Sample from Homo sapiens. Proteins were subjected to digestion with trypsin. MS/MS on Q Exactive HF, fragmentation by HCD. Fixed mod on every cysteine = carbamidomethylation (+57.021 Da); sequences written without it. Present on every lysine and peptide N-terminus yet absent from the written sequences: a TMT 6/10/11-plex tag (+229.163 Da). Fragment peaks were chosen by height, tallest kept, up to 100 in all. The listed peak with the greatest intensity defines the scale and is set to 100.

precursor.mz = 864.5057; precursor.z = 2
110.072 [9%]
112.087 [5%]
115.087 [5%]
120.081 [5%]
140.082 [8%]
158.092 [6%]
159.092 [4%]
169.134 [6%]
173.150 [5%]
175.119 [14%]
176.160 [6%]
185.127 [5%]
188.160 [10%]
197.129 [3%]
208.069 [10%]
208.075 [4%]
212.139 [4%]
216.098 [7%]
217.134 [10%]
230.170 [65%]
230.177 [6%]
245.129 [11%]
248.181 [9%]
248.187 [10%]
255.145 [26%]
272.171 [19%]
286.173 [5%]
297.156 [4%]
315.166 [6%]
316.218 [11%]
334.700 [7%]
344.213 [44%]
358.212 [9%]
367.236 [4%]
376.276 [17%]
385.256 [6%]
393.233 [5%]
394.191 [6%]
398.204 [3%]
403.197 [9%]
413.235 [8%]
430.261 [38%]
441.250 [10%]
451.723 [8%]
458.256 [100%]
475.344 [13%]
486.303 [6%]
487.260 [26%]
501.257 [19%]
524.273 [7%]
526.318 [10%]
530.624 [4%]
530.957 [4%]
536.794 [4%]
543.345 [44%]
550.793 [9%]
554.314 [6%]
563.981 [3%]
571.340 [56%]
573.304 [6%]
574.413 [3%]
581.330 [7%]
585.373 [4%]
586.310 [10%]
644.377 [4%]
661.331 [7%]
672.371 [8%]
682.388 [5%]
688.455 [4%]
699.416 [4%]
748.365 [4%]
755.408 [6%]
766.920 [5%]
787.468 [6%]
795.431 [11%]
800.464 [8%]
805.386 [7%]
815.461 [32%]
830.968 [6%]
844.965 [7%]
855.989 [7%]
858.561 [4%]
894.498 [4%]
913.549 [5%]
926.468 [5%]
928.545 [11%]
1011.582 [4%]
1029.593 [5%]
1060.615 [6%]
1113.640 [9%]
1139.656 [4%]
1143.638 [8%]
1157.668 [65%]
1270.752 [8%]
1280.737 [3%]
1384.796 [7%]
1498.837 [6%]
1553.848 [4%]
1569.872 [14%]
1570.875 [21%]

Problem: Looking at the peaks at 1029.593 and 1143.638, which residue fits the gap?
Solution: Gap of 114.045 observed, consistent with residue mass 114.043 for asparagine (N).

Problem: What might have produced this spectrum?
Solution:
1. NNLPFLTNVTLPR [99%]

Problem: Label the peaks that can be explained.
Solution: [(112.09, "immonium R-NH3"), (120.08, "immonium F"), (158.09, "y1-NH3"), (175.12, "y1"), (216.10, "int TN"), (217.13, "int PF-CO"), (230.17, "cleaved tag"), (245.13, "int PF"), (255.15, "y2-NH3"), (272.17, "y2"), (297.16, "int TNV-H2O"), (315.17, "int TNV"), (316.22, "a1"), (344.21, "b1"), (358.21, "int LPF"), (385.26, "y3"), (430.26, "a2"), (458.26, "b2"), (486.30, "y4"), (543.35, "a3"), (554.31, "b3-NH3"), (571.34, "b3"), (573.30, "int PFLTN"), (585.37, "y5"), (672.37, "int PFLTNV"), (682.39, "y6-NH3"), (699.42, "y6"), (787.47, "a5"), (800.46, "y7"), (815.46, "b5"), (855.99, "parent-NH3^2+"), (913.55, "y8"), (928.55, "b6"), (1011.58, "b7-H2O"), (1029.59, "b7"), (1060.62, "y9"), (1139.66, "y10-H2O"), (1143.64, "b8"), (1157.67, "y10"), (1270.75, "y11"), (1384.80, "y12")]

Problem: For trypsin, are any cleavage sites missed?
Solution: No missed sites.

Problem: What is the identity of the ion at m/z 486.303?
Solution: The signal at m/z 486.303 is annotated y4: the last 4 residues (TLPR), charge 1+.

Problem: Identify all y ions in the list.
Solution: y1, y2, y3, y4, y5, y6, y7, y8, y9, y10, y11 and y12.

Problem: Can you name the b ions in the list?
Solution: b1, b2, b3, b5, b6, b7 and b8.